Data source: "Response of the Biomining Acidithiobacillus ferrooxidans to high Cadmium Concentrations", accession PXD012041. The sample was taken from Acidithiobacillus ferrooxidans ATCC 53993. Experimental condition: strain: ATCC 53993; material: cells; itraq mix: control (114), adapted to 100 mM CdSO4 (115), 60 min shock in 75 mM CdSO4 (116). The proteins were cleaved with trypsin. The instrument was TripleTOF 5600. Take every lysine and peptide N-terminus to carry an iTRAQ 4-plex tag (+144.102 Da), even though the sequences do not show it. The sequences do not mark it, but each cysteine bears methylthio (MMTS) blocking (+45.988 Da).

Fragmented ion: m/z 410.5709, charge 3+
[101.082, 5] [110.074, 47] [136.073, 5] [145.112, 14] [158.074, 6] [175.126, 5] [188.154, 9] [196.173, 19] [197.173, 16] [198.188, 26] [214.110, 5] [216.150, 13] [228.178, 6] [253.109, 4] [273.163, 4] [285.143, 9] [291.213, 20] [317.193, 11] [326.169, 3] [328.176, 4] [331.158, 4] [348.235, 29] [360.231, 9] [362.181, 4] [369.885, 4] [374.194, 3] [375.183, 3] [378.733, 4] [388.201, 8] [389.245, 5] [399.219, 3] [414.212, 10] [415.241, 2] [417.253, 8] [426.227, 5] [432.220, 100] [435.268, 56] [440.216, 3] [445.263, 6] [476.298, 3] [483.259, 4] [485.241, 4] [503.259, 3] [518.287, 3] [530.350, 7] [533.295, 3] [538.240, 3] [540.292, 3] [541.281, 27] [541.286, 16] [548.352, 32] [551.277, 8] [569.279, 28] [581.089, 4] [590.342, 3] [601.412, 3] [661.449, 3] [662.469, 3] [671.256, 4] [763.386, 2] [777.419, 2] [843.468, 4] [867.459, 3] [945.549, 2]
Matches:
1. ATDHLLSGK - confident
PTMs: only the fixed ones
Intensity explained: 47%
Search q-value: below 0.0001
Protein: Adenosylhomocysteinase (ahcY, A0A2W1K676)
Species: Acidithiobacillus ferrooxidans
Fragment matches: b4^2 (285.143), y1 (291.213), b2 (317.193), y2 (348.235), b3-18 (414.212), y3-18 (417.253), b3 (432.220), y3 (435.268), a4 (541.286), y4 (548.352), b4 (569.279)